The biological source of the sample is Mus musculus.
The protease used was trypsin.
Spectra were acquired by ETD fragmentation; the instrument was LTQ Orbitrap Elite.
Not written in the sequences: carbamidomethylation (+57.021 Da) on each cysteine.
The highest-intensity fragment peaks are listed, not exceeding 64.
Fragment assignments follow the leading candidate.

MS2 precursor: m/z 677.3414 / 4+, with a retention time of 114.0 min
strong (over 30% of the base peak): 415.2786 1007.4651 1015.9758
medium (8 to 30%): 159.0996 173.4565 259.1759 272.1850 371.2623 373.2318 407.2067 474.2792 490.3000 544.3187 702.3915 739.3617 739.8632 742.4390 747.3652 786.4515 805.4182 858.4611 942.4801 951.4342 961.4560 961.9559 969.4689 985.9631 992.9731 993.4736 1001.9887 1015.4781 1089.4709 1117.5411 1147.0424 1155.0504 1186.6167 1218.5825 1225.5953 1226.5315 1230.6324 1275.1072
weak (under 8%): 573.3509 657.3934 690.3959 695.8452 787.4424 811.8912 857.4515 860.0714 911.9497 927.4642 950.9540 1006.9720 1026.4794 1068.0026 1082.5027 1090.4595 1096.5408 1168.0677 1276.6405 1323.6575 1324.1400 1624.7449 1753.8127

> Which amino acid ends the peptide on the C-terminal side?
R, arginine.

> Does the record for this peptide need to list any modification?
Negative.

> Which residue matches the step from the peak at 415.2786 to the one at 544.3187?
Gap of 129.0401 observed, consistent with residue mass 129.0426 for glutamate (E).

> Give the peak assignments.
- 490.3000: y4
- 159.0996: z1 +R
- 272.1850: z2 +L
- 373.2318: z3 +T
- 474.2792: z4 +T
- 573.3509: z5 +V
- 702.3915: z6 +E
- 695.8452: z12^2
- 739.3617: z13^2 +S
- 961.4560: z17^2
- 1147.0424: z20^2 +ELE
- 259.1759: c2 +LQ
- 415.2786: c3 +R
- 544.3187: c4 +E
- 786.4515: c6 +LE
- 1230.6324: c10
- 1068.0026: c18^2
- 1117.5411: c19^2 +V
- 1168.0677: c20^2 +T
- 1218.5825: c21^2 +T
- 739.8632: z13^2 iso1
- 961.9559: z17^2 iso1

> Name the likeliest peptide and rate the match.
LQRELEDVTESAESMNREVTTLR - 0.99